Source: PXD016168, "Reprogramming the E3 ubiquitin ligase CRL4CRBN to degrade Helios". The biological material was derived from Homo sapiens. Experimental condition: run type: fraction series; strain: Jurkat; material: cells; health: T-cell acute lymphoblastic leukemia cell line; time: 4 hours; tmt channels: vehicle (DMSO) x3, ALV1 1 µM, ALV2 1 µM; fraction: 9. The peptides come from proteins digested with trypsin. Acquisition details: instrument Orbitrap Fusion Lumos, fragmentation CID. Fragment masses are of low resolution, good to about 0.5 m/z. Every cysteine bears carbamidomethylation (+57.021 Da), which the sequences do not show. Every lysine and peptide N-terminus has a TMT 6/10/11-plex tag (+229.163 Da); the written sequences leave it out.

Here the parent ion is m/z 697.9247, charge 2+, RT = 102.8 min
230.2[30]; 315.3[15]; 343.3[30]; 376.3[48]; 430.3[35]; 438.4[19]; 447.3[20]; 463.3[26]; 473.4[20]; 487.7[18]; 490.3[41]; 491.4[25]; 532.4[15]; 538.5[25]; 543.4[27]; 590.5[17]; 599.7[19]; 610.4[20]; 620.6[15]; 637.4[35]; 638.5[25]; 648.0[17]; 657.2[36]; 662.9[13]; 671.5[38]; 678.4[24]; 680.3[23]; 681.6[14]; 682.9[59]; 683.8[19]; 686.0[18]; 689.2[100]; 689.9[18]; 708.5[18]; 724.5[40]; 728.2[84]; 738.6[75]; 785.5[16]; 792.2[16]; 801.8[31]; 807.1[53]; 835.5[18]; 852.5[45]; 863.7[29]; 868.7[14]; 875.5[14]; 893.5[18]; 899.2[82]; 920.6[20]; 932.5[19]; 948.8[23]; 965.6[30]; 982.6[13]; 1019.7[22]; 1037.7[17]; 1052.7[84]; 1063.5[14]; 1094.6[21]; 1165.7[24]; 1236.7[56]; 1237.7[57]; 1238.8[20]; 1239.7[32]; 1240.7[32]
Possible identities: {"LSIQNFSK": "99%"}
Elemental formula: C58[13C]8H109N13[15N]2O17 | Precursor mass error: +1.0 ppm | Intensity explained: 32% | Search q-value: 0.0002 | Source protein: Retinoblastoma-associated protein (RB1, P06400)
Peak labels:
mz,ion
689.2,precursor-H2O^2
1052.7,y7
376.3,y1
852.5,y5
724.5,y4
671.5,b4
430.3,b2
965.6,y6
343.3,b1
543.4,b3
463.3,y2
1019.7,b7
610.4,y3
932.5,b6
835.5,y5-NH3
785.5,b5
315.3,a1